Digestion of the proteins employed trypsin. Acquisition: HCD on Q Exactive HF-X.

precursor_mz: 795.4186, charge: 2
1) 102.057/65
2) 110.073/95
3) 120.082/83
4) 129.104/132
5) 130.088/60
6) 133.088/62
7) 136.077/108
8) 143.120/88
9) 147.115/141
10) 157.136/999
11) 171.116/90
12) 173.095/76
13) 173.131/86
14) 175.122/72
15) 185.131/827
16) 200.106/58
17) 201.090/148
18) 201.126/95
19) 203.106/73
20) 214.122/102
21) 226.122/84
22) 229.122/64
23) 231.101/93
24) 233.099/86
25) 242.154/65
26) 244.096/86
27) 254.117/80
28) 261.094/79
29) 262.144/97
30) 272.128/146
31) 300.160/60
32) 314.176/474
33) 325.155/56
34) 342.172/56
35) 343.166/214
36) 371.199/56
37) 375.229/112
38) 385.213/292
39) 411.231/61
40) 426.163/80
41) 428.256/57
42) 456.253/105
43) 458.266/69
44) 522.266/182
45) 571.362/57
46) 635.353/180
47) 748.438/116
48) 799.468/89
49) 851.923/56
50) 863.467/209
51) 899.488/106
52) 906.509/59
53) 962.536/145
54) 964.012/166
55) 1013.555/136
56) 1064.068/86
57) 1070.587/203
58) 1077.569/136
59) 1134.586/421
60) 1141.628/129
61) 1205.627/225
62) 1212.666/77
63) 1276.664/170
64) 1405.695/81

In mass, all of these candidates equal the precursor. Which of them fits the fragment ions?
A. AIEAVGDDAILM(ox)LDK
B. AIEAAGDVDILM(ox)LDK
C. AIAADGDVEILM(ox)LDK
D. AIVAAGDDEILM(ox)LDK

AIEAAGDVDILM(ox)LDK, option B.

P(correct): 99%
Ion assignments: 102.057: E immonium | 129.104: y1-H2O+ | 130.088: y1-NH3+ | 147.115: y1+ | 157.136: a2+ | 173.095: int EA-CO | 185.131: b2+ | 200.106: int AAG | 201.090: int EA | 201.126: int DI-CO | 229.122: int DI | 244.096: int AGD | 254.117: int EAA-H2O | 262.144: y2+ | 272.128: int EAA | 314.176: b3+ | 343.166: int AGDV | 375.229: y3+ | 385.213: b4+ | 428.256: a5+ | 456.253: b5+ | 458.266: y4-CH4SO+ | 522.266: y4+ | 635.353: y5+ | 748.438: y6+ | 799.468: y7-CH4SO+ | 863.467: y7+ | 962.536: y8+ | 1070.587: y10-CH4SO+ | 1077.569: y9+ | 1134.586: y10+ | 1141.628: y11-CH4SO+ | 1205.627: y11+ | 1212.666: y12-CH4SO+ | 1276.664: y12+